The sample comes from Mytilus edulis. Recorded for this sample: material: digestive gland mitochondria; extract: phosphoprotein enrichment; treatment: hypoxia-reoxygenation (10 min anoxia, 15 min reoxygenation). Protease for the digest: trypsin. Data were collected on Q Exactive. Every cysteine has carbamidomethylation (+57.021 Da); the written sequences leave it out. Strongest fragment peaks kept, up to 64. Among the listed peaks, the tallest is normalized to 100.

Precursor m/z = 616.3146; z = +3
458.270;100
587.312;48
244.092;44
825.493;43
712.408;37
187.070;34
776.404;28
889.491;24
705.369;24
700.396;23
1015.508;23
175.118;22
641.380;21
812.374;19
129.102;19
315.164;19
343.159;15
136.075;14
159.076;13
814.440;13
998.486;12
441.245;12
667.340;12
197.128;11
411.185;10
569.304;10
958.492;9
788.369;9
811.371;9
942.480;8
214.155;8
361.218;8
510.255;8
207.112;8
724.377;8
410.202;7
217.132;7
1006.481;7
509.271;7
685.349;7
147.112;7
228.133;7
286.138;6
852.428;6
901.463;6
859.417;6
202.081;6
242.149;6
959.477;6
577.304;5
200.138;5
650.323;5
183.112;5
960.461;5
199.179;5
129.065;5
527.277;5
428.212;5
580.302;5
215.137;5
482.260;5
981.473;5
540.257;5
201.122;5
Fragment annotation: y1 175.118; y3 361.218; y4 458.270; y5 587.312; y6 700.396; y7 814.440; y8 901.463; y9 958.492; y10 1015.508; b2 242.149; b4 428.212; b5 527.277; b7 685.349; y4-NH3 441.245; y5-H2O 569.304; y10-NH3 998.486; b4-H2O 410.202; b4-NH3 411.185; b5-H2O 509.271; b5-NH3 510.255; b6-H2O 580.302; b7-H2O 667.340; a2 214.155; int AS 159.076; int GE 187.070; int NI-CO 200.138; int SN 202.081; int NI 228.133; int GEV 286.138; int SNI 315.164
Sequence: QLGEVASFGGSNIEPSVR
Probability: 99%
Modifications: none; Molecular formula: C79H127N23O28; Calculated monoisotopic mass: 1845.9221 Da; Backbone bonds with an ion: 13 of 17; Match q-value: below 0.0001; From protein: Dystrophin, isoforms A/C/F/G/H,Dystrophin-related protein 2,Utrophin,Dystrophin,Dystrophin, isoform E,Dystrophin, isoform B,Dystrophin, isoform D (MEDL_12106, A0A8S3QP07); Position in protein: 490-507; Precursor neutral mass: 1845.922 Da; Residues whose order the peaks leave open: Q1-L2, G3-E4, A6-S7, S16-V17